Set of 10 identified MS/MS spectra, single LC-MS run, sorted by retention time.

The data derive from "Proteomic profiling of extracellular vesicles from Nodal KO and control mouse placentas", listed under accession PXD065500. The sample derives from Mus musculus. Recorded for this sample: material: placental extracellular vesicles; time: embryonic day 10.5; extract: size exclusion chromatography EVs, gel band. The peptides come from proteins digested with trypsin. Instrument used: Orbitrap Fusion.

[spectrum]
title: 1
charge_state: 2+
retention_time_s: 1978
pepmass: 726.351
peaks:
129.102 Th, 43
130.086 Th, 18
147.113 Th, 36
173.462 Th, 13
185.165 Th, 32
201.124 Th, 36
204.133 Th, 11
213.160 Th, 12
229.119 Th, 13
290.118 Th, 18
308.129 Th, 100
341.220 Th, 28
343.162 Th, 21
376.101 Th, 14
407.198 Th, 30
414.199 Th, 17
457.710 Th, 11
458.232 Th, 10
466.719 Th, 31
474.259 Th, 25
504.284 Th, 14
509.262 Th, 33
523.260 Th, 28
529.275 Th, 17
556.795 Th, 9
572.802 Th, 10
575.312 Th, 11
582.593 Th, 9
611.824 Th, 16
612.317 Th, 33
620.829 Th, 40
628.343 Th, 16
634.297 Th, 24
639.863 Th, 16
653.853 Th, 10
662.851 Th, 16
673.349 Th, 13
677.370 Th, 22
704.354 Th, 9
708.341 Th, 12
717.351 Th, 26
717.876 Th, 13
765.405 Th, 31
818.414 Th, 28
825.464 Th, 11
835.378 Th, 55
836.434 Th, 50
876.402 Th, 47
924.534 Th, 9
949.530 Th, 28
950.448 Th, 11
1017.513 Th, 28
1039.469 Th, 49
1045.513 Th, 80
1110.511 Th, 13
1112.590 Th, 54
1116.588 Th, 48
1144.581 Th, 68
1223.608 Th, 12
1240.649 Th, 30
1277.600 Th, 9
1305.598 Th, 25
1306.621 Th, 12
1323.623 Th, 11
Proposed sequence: ASFRGDSGGPLVC[+58.0055]K
Conf.: 90%
Neutral mass: 1450.687 Da
Identified fragments: y(1)-H2O = 129.102 | y(1)-NH3 = 130.086 | y(1) = 147.113 | y(2)-H2O = 290.118 | y(2) = 308.129 | y(3) = 407.198 | b(10)-H2O++ = 457.710 | b(10)++ = 466.719 | b(11)++ = 523.260 | b(12)++ = 572.802 | b(6) = 634.297 | precursor-H2O++ = 717.351 | y(8) = 818.414 | b(9) = 835.378 | a(11) = 1017.513 | b(11) = 1045.513 | a(12) = 1116.588 | b(12) = 1144.581 | a(13) = 1277.600 | b(13) = 1305.598 | b(13) 13C = 1306.621
Further peaks fit a co-eluting peptide: VIQYLAHVASSHK (2+, m/z 726.90): b(2) = 213.160 | b(3) = 341.220 | y(4) = 458.232 | b(4) = 504.284 | y(5) = 529.275 | y(6) = 628.343 | y(7) = 765.405 | b(7) = 825.464 | y(8) = 836.434 | b(8) = 924.534 | y(9) = 949.530 | y(10) = 1112.590 | y(11) = 1240.649

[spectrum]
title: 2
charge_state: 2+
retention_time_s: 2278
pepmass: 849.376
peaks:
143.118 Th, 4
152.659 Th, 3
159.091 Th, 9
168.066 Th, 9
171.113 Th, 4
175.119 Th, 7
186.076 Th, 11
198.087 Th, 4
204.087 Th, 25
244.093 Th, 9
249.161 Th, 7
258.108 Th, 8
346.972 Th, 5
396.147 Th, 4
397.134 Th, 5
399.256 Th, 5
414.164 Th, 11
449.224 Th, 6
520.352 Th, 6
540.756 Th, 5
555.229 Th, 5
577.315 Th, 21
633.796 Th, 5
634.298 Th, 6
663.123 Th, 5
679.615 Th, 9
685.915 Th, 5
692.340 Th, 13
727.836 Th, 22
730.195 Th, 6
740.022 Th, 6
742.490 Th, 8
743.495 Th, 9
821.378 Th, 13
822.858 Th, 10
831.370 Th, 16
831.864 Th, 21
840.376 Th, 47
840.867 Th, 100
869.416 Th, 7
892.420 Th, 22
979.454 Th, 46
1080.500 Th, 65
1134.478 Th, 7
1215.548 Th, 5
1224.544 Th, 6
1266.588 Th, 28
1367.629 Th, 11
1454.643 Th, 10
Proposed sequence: QDSTWTSAEDKC[+58.0055]IR
Conf.: 90%
Neutral mass: 1696.737 Da
Identified fragments: immonium W = 159.091 | y(1) = 175.119 | b(2) = 244.093 | b(4)-H2O = 414.164 | y(3) = 449.224 | y(9)++ = 540.756 | y(4) = 577.315 | y(10)++ = 633.796 | y(10)++ 13C = 634.298 | y(5) = 692.340 | y(12)++ = 727.836 | y(6) = 821.378 | precursor-H2O++ = 840.376 | precursor-NH3++ = 840.867 | y(7) = 892.420 | y(8) = 979.454 | y(9) = 1080.500 | y(10) = 1266.588 | y(11) = 1367.629 | y(12) = 1454.643

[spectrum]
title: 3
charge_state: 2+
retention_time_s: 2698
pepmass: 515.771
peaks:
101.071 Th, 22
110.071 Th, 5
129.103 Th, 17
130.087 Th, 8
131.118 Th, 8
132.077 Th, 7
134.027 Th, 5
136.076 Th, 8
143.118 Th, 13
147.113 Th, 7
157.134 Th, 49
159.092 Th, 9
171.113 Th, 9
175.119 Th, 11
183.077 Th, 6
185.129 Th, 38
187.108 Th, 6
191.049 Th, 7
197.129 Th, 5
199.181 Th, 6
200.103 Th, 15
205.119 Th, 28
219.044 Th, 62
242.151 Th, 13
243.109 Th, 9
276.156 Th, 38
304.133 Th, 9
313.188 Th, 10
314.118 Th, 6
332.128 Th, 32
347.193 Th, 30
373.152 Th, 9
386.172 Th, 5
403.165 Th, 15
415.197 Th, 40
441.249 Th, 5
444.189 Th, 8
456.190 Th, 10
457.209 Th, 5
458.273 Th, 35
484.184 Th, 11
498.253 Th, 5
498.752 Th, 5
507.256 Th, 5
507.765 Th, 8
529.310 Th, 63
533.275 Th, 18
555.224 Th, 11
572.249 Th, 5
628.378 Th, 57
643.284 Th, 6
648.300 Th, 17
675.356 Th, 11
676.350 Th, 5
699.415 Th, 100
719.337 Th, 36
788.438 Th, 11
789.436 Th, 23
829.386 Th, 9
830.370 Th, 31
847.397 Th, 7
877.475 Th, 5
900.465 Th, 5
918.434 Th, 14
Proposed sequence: C[+58.0055]GIAVAPVSR
Conf.: 90%
Neutral mass: 1029.527 Da
Identified fragments: a(1) = 134.027 | y(1) = 175.119 | a(2) = 191.049 | b(2) = 219.044 | GIA internal = 242.151 | a(3) = 304.133 | b(3)-H2O = 314.118 | b(3) = 332.128 | b(4) = 403.165 | y(4)-NH3 = 441.249 | y(4) = 458.273 | precursor-NH3++ = 507.256 | y(5) = 529.310 | y(6) = 628.378 | y(7) = 699.415

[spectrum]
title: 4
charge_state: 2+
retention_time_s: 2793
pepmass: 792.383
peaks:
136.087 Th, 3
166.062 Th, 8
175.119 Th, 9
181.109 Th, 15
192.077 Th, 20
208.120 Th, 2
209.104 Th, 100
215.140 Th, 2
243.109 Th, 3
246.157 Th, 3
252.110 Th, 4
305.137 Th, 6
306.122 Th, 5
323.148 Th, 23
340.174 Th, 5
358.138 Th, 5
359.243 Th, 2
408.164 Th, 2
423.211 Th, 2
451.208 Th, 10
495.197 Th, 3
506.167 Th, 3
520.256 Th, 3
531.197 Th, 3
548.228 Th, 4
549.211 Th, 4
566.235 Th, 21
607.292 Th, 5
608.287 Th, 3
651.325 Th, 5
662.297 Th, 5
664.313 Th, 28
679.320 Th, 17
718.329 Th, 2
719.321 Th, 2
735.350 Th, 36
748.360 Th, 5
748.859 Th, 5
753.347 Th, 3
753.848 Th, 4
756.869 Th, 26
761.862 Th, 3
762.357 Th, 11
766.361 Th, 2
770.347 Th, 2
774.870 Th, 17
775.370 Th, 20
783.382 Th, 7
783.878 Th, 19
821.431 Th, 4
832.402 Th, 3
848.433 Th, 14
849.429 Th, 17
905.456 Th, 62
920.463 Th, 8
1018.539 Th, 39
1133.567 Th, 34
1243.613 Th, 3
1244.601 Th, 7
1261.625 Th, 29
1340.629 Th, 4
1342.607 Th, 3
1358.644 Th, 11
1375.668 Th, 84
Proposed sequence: AHNQDLGLAGSC[+58.0055]LAR
Conf.: 90%
Neutral mass: 1582.751 Da
Identified fragments: y(1) = 175.119 | a(2) = 181.109 | b(2) = 209.104 | NQ internal = 243.109 | y(2) = 246.157 | HN internal = 252.110 | b(3)-H2O = 305.137 | b(3)-NH3 = 306.122 | b(3) = 323.148 | NQD internal = 358.138 | y(3) = 359.243 | a(4) = 423.211 | b(4) = 451.208 | HNQD internal = 495.197 | y(4) = 520.256 | b(5)-H2O = 548.228 | b(5)-NH3 = 549.211 | b(5) = 566.235 | y(5) = 607.292 | y(5) 13C = 608.287 | a(6) = 651.325 | b(6)-NH3 = 662.297 | y(6) = 664.313 | b(6) = 679.320 | b(7)-H2O = 718.329 | b(7)-NH3 = 719.321 | y(7) = 735.350 | y(14)-NH3++ = 748.360 | y(14)-NH3++ 13C = 748.859 | y(14)++ = 756.869 | precursor-H2O++ = 783.382 | precursor-NH3++ = 783.878 | a(8) = 821.431 | b(8)-NH3 = 832.402 | y(8) = 848.433 | b(8) = 849.429 | y(9) = 905.456 | b(9) = 920.463 | y(10) = 1018.539 | y(11) = 1133.567 | y(12)-H2O = 1243.613 | y(12)-NH3 = 1244.601 | y(12) = 1261.625 | y(13)-NH3 = 1358.644 | y(13) = 1375.668

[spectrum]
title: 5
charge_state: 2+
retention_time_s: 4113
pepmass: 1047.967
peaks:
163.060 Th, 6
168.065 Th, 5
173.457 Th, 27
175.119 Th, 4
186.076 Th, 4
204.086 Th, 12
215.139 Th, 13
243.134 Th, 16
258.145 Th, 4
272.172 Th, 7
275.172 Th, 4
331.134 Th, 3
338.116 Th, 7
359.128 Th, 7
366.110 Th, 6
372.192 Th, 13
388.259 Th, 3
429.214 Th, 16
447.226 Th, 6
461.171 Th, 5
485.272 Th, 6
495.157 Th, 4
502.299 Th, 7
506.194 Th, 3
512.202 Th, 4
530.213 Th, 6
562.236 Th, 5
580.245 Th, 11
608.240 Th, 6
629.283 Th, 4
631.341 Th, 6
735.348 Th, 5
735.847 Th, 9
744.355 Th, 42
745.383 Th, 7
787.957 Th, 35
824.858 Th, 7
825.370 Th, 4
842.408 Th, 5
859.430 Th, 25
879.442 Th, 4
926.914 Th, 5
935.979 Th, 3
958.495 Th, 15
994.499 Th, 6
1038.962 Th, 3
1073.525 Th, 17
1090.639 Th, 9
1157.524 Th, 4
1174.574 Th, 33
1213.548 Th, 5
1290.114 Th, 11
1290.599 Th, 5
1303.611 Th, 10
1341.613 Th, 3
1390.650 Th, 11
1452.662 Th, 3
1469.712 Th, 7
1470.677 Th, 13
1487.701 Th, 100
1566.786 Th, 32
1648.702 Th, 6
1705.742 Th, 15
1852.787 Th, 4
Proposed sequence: ELFGC[+58.0055]PSETDVNNENLQK
Conf.: 90%
Neutral mass: 2093.919 Da
Identified fragments: a(2) = 215.139 | b(2) = 243.134 | y(2)-NH3 = 258.145 | y(2) = 275.172 | FGC[+58.0055] internal = 366.110 | b(3)-H2O = 372.192 | y(3) = 388.259 | b(4)-H2O = 429.214 | b(4) = 447.226 | y(4)-NH3 = 485.272 | y(4) = 502.299 | PSETD internal = 530.213 | a(5) = 580.245 | b(5) = 608.240 | PSETDV internal = 629.283 | y(5) = 631.341 | y(13)-H2O++ = 735.348 | y(13)-NH3++ = 735.847 | y(13)++ = 744.355 | y(6) = 745.383 | y(14)++ = 824.858 | y(14)++ 13C = 825.370 | y(7)-NH3 = 842.408 | y(7) = 859.430 | y(16)++ = 926.914 | y(8) = 958.495 | precursor-H2O++ = 1038.962 | y(9) = 1073.525 | y(10) = 1174.574 | y(11) = 1303.611 | y(12) = 1390.650 | y(13)-H2O = 1469.712 | y(13)-NH3 = 1470.677 | y(13) = 1487.701 | y(14) = 1648.702 | y(15) = 1705.742 | y(16) = 1852.787

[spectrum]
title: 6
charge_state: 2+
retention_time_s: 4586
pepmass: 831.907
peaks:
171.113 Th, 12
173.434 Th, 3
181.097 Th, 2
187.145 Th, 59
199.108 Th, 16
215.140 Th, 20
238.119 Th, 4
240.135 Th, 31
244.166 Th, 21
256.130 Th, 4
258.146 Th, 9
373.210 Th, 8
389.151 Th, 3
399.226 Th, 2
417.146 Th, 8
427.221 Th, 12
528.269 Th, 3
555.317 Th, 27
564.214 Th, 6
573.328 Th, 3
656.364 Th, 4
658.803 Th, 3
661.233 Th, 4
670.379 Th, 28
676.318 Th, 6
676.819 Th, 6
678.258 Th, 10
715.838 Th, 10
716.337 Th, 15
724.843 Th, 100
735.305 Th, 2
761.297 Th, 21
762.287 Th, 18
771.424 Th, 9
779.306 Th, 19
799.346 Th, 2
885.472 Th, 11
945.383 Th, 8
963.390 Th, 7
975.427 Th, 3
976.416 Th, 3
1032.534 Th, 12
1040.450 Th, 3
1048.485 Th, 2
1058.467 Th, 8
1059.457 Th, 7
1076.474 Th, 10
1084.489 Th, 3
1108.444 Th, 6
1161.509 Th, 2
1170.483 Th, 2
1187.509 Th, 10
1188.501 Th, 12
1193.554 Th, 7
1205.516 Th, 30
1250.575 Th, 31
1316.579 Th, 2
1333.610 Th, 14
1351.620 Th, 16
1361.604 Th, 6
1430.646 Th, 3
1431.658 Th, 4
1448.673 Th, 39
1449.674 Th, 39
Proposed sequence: TLPTGC[+58.0055]FNTPSIEKP
Conf.: 90%
Neutral mass: 1661.799 Da
Identified fragments: PT-CO internal = 171.113 | PT-H2O internal = 181.097 | a(2) = 187.145 | PT internal = 199.108 | b(2) = 215.140 | PTG-H2O internal = 238.119 | EK-H2O internal = 240.135 | y(2) = 244.166 | PTG internal = 256.130 | EK internal = 258.146 | y(3) = 373.210 | TPSI internal = 399.226 | PTGC[+58.0055] internal = 417.146 | PSIE internal = 427.221 | y(5)-H2O = 555.317 | PTGC[+58.0055]F internal = 564.214 | y(5) = 573.328 | y(6) = 670.379 | y(12)++ = 676.318 | y(12)++ 13C = 676.819 | PTGC[+58.0055]FN internal = 678.258 | y(13)-H2O++ = 715.838 | y(13)-NH3++ = 716.337 | y(13)++ = 724.843 | y(7) = 771.424 | y(8) = 885.472 | b(9)-H2O = 975.427 | b(9)-NH3 = 976.416 | y(9) = 1032.534 | y(10) = 1193.554 | y(11) = 1250.575 | y(12)-H2O = 1333.610 | y(12) = 1351.620 | y(13)-NH3 = 1431.658 | y(13) = 1448.673 | y(13) 13C = 1449.674

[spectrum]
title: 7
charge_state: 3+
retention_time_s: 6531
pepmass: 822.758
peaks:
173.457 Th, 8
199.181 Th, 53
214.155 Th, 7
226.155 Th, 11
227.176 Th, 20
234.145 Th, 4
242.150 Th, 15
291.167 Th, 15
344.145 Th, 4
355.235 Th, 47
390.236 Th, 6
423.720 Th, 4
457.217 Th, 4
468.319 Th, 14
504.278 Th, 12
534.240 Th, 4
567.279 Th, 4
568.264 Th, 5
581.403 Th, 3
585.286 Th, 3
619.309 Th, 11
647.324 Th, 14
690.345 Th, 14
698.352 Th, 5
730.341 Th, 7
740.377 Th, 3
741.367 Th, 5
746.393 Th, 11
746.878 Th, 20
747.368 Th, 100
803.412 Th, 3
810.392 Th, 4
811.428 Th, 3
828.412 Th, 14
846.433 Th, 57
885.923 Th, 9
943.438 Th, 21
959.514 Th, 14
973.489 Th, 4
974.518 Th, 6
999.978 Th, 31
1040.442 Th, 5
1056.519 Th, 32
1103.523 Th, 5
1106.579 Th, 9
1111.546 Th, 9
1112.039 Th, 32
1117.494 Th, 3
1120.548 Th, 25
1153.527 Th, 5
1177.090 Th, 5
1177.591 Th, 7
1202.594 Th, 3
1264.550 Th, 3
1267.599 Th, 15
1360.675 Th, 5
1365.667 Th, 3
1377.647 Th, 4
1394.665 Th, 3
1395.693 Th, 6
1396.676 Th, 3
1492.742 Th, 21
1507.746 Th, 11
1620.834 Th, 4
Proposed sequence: IIQLLDDYPKC[+58.0055]FIVGADNVGSK
Conf.: 90%
Neutral mass: 2465.252 Da
Identified fragments: a(2) = 199.181 | IQ-CO internal = 214.155 | PK internal = 226.155 | b(2) = 227.176 | y(2) = 234.145 | IQ internal = 242.150 | y(3) = 291.167 | LDD internal = 344.145 | b(3) = 355.235 | y(4) = 390.236 | y(9)++ = 423.720 | b(4) = 468.319 | y(5) = 504.278 | PKC[+58.0055]F internal = 534.240 | b(5) = 581.403 | y(6) = 619.309 | PKC[+58.0055]FI internal = 647.324 | y(7) = 690.345 | y(13)++ = 698.352 | y(8)-NH3 = 730.341 | PKC[+58.0055]FIV internal = 746.393 | y(14)++ = 746.878 | y(8) = 747.368 | y(15)++ = 828.412 | y(9) = 846.433 | y(16)++ = 885.923 | y(17)++ = 943.438 | y(10) = 959.514 | b(17)-NH3++ = 973.489 | b(8) = 974.518 | y(18)++ = 999.978 | y(19)++ = 1056.519 | y(11) = 1106.579 | y(20)-H2O++ = 1111.546 | y(20)-NH3++ = 1112.039 | y(20)++ = 1120.548 | y(21)++ = 1177.090 | y(21)++ 13C = 1177.591 | y(12) = 1267.599 | b(11) = 1360.675 | y(13) = 1395.693 | y(13) 13C = 1396.676 | y(14) = 1492.742 | b(12) = 1507.746 | b(13) = 1620.834

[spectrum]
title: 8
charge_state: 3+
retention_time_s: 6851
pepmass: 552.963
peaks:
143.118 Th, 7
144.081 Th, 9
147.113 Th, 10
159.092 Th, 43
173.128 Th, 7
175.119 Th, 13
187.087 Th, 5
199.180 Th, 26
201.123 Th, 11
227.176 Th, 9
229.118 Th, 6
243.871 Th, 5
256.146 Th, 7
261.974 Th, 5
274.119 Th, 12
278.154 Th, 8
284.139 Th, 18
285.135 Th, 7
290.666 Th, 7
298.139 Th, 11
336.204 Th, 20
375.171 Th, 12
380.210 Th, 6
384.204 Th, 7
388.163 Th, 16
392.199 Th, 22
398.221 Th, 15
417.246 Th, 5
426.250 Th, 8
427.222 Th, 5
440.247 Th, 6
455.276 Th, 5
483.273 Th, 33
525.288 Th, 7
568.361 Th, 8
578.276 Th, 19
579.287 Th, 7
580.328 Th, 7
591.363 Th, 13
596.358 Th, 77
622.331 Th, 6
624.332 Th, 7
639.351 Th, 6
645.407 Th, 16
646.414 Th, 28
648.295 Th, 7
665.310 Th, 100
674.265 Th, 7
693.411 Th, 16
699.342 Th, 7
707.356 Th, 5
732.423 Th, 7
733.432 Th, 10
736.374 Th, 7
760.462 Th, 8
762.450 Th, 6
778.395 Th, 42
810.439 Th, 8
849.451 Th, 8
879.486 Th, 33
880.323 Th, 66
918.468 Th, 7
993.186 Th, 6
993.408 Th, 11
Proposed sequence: VVHFLPWISWNMK
Conf.: 99%
Calculated monoisotopic mass: 1655.8646 Da; Matched intensity: 59%; Neutral mass: 1655.867 Da
Identified fragments: y(1) = 147.113 | immonium W = 159.092 | IS-CO internal = 173.128 | IS internal = 201.123 | PW-CO internal = 256.146 | SW internal = 274.119 | y(2) = 278.154 | PW internal = 284.139 | HF internal = 285.135 | b(3) = 336.204 | y(3)-NH3 = 375.171 | VHF internal = 384.204 | SWN internal = 388.163 | y(3) = 392.199 | HFL internal = 398.221 | b(7)++ = 440.247 | a(4) = 455.276 | b(4) = 483.273 | a(5) = 568.361 | y(4) = 578.276 | y(4) 13C = 579.287 | b(5) = 596.358 | y(5) = 665.310 | b(6) = 693.411 | y(6) = 778.395 | b(7) = 879.486

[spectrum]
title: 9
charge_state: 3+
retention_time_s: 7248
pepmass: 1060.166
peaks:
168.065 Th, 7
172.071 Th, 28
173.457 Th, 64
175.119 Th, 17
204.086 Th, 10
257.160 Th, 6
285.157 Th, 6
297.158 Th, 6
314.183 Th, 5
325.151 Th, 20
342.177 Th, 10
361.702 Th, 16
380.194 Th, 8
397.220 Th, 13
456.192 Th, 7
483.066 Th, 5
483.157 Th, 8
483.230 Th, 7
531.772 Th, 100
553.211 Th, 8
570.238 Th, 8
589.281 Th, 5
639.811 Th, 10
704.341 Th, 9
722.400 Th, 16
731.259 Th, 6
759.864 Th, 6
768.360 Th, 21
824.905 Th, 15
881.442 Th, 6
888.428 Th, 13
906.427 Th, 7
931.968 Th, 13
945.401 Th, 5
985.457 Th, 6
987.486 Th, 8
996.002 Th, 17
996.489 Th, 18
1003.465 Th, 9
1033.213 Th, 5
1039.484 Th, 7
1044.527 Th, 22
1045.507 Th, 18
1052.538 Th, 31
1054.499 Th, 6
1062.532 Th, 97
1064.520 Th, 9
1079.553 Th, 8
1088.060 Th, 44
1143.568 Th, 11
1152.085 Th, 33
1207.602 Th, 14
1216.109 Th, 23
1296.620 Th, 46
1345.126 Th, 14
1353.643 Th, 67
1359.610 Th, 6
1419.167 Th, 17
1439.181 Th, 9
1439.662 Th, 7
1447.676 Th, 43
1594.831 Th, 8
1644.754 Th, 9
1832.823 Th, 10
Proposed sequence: GNLGMNC[+58.0055]QQALQTLIQETDPGADYRIDR
Conf.: 90%
Neutral mass: 3177.476 Da
Identified fragments: b(2) = 172.071 | y(1) = 175.119 | a(3) = 257.160 | b(3) = 285.157 | a(4) = 314.183 | b(4)-NH3 = 325.151 | b(4) = 342.177 | y(5)++ = 361.702 | b(5)-NH3 = 456.192 | y(9)++ = 531.772 | b(6)-NH3 = 570.238 | y(10)++ = 589.281 | y(11)++ = 639.811 | y(12)++ = 704.341 | y(5) = 722.400 | b(7)-NH3 = 731.259 | y(13)++ = 768.360 | y(14)++ = 824.905 | y(15)++ = 881.442 | y(16)++ = 931.968 | y(17)-NH3++ = 987.486 | y(17)++ = 996.002 | y(17)++ 13C = 996.489 | y(9)-H2O = 1044.527 | y(9)-NH3 = 1045.507 | y(18)++ = 1052.538 | precursor-NH3+++ = 1054.499 | y(9) = 1062.532 | y(19)-NH3++ = 1079.553 | y(19)++ = 1088.060 | y(20)-NH3++ = 1143.568 | y(20)++ = 1152.085 | y(21)-NH3++ = 1207.602 | y(21)++ = 1216.109 | y(22)++ = 1296.620 | y(23)-NH3++ = 1345.126 | y(23)++ = 1353.643 | y(24)++ = 1419.167 | y(25)-NH3++ = 1439.181 | y(25)-NH3++ 13C = 1439.662 | y(25)++ = 1447.676

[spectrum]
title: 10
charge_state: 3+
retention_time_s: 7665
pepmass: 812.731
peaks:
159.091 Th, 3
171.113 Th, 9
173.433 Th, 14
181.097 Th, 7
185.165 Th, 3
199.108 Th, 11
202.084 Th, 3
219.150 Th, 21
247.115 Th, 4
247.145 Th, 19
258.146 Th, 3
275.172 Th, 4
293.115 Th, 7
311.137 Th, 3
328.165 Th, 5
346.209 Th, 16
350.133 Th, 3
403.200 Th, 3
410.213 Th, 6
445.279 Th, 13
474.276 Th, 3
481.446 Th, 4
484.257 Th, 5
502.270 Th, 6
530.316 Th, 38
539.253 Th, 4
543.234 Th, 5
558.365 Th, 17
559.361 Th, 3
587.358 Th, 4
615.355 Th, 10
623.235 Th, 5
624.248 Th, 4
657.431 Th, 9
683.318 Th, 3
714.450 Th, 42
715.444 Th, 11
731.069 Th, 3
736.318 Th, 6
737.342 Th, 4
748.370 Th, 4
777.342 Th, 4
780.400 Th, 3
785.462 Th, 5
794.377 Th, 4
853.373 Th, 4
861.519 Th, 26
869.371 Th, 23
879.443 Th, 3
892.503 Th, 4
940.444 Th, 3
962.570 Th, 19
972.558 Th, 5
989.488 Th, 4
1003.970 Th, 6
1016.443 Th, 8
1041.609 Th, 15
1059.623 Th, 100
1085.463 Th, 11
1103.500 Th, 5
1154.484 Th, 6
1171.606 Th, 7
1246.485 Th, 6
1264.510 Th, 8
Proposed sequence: FVYEGSADFSC[+58.0055]LPTFGVIVAQK
Conf.: 90%
Neutral mass: 2435.171 Da
Identified fragments: VA internal = 171.113 | PT-H2O internal = 181.097 | PT internal = 199.108 | a(2) = 219.150 | b(2) = 247.145 | y(2)-NH3 = 258.146 | y(2) = 275.172 | YE internal = 293.115 | y(3) = 346.209 | YEG internal = 350.133 | PTFG internal = 403.200 | b(3) = 410.213 | y(4) = 445.279 | PTFGV internal = 502.270 | y(10)++ = 530.316 | b(4) = 539.253 | y(5) = 558.365 | y(5) 13C = 559.361 | PTFGVI internal = 615.355 | y(6) = 657.431 | y(7) = 714.450 | y(7) 13C = 715.444 | y(8) = 861.519 | b(8) = 869.371 | y(9) = 962.570 | b(9) = 1016.443 | y(10)-H2O = 1041.609 | y(10) = 1059.623 | b(10)-H2O = 1085.463 | b(11)-H2O = 1246.485